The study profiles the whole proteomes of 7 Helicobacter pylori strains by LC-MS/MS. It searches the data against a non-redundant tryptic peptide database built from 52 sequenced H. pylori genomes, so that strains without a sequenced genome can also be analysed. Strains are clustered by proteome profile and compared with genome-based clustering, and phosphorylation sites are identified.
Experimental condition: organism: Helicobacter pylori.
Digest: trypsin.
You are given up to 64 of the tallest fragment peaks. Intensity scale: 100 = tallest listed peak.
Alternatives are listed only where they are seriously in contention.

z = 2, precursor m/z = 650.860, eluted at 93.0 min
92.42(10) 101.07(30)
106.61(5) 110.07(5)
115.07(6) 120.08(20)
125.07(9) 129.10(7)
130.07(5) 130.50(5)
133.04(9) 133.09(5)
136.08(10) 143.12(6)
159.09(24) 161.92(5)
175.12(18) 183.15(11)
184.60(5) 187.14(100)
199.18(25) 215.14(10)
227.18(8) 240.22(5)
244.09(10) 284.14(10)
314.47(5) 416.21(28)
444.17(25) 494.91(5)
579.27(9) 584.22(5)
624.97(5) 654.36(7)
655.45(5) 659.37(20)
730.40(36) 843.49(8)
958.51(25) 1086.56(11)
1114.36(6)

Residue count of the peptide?
Length: 11 residues.

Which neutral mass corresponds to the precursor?
1299.705 Da = 2 × (m/z − 1.00728).

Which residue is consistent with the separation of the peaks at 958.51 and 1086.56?
That is a gap of 128.05, so it matches glutamine (Q) (residue mass 128.06).

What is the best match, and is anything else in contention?
TIQDIAEEILR, probability 99%

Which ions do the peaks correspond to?
101.07 imm Q
175.12 y_1
187.14 a_2
199.18 int IL-CO
215.14 b_2
227.18 int IL
244.09 int QD
659.37 y_5
730.40 y_6
843.49 y_7
958.51 y_8
1086.56 y_9

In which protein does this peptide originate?
Phenylalanine--tRNA ligase beta subunit (pheT, P56145, Helicobacter pylori), residues 436 to 446.